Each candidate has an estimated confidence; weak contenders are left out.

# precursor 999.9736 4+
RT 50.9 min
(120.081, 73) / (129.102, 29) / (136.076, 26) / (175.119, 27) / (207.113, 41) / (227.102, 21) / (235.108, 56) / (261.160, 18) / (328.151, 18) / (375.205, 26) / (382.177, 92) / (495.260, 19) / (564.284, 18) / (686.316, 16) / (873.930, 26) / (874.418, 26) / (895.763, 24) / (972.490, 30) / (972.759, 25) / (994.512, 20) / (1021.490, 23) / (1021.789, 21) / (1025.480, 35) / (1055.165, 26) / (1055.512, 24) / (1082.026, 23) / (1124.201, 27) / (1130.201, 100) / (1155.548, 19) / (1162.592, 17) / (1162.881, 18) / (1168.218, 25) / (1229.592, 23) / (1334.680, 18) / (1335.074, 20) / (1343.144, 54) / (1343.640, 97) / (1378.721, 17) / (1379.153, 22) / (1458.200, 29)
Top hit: AYFLNPETFGTAPMFFLSTDLEENDEESRNISRR
ID confidence: 90%
Elemental formula: C176H262N46O59S
Calculated monoisotopic mass: 3995.8636 Da
Error: +0.4 ppm
Explained intensity: 65%
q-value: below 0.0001
Taxon: Akkermansia muciniphila
Order taken from the database: A1-Y2, P6-A12, P13-F15, S18-D20, L21-R33
Peaks accounted for:
(120.081, 73) = immonium F / (129.102, 29) = none / (136.076, 26) = immonium Y / (175.119, 27) = y1 / (207.113, 41) = a2 / (227.102, 21) = internal-PE / (235.108, 56) = b2 / (261.160, 18) = internal-FL / (328.151, 18) = internal-PET / (375.205, 26) = internal-FLN / (382.177, 92) = b3 / (495.260, 19) = b4 / (564.284, 18) = none / (686.316, 16) = none / (873.930, 26) = y14^2 / (874.418, 26) = none / (895.763, 24) = y22^3 / (972.490, 30) = none / (972.759, 25) = none / (994.512, 20) = none / (1021.490, 23) = none / (1021.789, 21) = none / (1025.480, 35) = y17^2 / (1055.165, 26) = none / (1055.512, 24) = none / (1082.026, 23) = y18^2 / (1124.201, 27) = none / (1130.201, 100) = y29^3 / (1155.548, 19) = y19^2 / (1162.592, 17) = none / (1162.881, 18) = none / (1168.218, 25) = y30^3 / (1229.592, 23) = none / (1334.680, 18) = none / (1335.074, 20) = none / (1343.144, 54) = y22^2 / (1343.640, 97) = y22^2 13C / (1378.721, 17) = none / (1379.153, 22) = none / (1458.200, 29) = none

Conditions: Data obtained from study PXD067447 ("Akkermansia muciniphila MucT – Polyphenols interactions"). Origin (species): Akkermansia muciniphila ATCC BAA-835. Experimental condition: strain: MucT (ATCC BAA-835); material: cells; medium: basal medium; treatment: vehicle control; time: 21 h. Digest: trypsin. Recorded with HCD fragmentation (instrument: Orbitrap Exploris 480).